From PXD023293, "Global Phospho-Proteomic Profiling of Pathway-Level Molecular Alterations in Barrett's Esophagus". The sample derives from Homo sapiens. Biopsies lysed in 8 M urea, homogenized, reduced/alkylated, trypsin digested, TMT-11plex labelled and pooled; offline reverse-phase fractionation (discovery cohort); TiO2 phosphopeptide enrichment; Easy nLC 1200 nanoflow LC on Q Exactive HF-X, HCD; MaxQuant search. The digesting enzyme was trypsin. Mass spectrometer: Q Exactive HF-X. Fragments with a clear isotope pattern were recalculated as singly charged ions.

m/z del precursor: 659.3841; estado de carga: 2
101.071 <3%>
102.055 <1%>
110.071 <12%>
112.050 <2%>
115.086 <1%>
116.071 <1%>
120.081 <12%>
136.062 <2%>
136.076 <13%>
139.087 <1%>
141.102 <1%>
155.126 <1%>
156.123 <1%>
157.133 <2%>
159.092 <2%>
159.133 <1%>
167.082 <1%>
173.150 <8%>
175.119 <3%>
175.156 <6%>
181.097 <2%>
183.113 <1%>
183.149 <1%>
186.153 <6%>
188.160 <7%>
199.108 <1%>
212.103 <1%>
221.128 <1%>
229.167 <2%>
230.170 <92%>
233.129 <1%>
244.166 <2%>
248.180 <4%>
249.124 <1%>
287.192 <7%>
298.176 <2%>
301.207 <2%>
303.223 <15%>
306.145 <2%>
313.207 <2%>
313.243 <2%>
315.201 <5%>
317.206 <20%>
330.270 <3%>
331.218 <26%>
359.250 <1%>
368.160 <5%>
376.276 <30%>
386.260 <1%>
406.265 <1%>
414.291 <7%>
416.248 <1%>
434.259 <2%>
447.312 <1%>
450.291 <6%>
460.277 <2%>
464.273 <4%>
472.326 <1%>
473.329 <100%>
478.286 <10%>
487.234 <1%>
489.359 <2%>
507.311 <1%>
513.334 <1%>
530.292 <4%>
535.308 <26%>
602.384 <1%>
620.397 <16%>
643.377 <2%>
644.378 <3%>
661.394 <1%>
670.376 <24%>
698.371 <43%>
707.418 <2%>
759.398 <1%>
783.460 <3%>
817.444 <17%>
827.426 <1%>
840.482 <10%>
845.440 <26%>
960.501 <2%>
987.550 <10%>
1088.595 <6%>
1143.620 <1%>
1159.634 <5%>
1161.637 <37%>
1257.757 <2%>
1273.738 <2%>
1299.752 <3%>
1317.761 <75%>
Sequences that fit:
* [+229.1629]-TFGYFPK[+229.1629] (0.99)
Modifications: a TMT 6/10/11-plex tag on the N-terminus and a TMT 6/10/11-plex tag on K7 | Chemical formula: C60[13C]8H98N10[15N]2O14 | Calculated mass: 1316.7535 Da | Error: +0.1 ppm | Cleavages seen: 6 of 6 | Stretches of unproven order: none
Identified fragments: [(376.276, "y1"), (473.329, "y2"), (620.397, "y3"), (783.460, "y4"), (840.482, "y5"), (987.550, "y6"), (331.218, "b1"), (478.286, "b2"), (535.308, "b3"), (698.371, "b4"), (845.440, "b5"), (359.250, "y1-NH3"), (602.384, "y3-H2O"), (460.277, "b2-H2O"), (827.426, "b5-H2O"), (303.223, "a1"), (450.291, "a2"), (507.311, "a3"), (670.376, "a4"), (817.444, "a5"), (1317.761, "p"), (368.160, "FGY internal"), (120.081, "imm(F)"), (136.076, "imm(Y)"), (230.170, "cleaved tag")]